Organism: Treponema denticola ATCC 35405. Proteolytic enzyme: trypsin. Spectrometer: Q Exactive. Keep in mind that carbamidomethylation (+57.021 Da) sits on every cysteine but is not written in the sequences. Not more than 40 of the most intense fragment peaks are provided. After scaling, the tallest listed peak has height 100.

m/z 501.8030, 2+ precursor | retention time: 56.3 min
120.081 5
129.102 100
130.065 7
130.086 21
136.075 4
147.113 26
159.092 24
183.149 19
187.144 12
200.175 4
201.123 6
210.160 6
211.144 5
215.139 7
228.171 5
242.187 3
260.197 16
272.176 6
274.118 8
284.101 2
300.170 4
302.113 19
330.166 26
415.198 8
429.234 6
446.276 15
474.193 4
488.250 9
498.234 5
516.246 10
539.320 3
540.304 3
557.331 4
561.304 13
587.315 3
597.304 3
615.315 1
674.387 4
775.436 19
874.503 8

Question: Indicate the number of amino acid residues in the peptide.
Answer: Number of residues: 8.

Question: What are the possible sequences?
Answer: KVTIDWLK
Confidence in the match: firm, 99%

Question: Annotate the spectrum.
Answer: 129.102 [y1-H2O] | 130.086 [y1-NH3] | 147.113 [y1] | 159.092 [W immonium] | 187.144 [int TI-CO] | 200.175 [a2] | 201.123 [int VT] | 210.160 [b2-H2O] | 211.144 [b2-NH3] | 215.139 [int TI] | 228.171 [b2] | 242.187 [y2-H2O] | 260.197 [y2] | 272.176 [int WL-CO] | 274.118 [int DW-CO] | 300.170 [int WL] | 302.113 [int DW] | 330.166 [int TID] | 415.198 [int IDW] | 429.234 [int VTID] | 446.276 [y3] | 516.246 [int TIDW] | 539.320 [b5-H2O] | 540.304 [b5-NH3] | 557.331 [b5] | 561.304 [y4] | 674.387 [y5] | 775.436 [y6] | 874.503 [y7]

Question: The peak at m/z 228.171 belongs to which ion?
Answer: At m/z 228.171: b2, corresponding to the first 2 residues (KV), charge 1+.

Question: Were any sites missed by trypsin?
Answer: 1 skipped, after K1.